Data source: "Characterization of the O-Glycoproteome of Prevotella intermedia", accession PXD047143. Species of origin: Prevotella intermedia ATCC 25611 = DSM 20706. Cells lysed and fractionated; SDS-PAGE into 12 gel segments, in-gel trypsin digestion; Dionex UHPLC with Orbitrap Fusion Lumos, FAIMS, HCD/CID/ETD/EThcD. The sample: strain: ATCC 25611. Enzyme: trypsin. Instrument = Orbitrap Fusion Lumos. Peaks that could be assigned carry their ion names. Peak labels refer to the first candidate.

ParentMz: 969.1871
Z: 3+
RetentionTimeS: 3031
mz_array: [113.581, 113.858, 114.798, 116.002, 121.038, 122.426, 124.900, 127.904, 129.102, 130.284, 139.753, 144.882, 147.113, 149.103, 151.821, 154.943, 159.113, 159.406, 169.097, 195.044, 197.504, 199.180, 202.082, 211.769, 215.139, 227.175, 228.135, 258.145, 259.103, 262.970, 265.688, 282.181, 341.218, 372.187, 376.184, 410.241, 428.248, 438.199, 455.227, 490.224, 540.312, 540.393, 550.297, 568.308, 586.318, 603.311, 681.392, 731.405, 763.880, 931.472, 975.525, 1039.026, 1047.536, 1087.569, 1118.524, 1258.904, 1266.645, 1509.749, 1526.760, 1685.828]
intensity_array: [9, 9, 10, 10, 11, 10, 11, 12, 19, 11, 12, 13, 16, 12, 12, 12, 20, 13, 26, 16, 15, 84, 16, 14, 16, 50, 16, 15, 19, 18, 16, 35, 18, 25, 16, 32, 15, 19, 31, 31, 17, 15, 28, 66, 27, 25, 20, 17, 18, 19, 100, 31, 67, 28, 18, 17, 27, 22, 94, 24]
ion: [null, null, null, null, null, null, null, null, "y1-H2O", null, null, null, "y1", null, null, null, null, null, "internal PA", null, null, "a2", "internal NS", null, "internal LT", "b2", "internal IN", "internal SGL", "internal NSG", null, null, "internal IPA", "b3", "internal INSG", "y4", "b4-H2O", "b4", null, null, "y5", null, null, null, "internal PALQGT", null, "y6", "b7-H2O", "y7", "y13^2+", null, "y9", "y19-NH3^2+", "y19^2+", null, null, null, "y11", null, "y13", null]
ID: IINSGLTIPALQGTPYYQPFKLNGGDK
Confidence: strong
Other contenders: none
Mods: none; Calculated monoisotopic mass: 2904.5385 Da; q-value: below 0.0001; Measured neutral mass: 2904.539 Da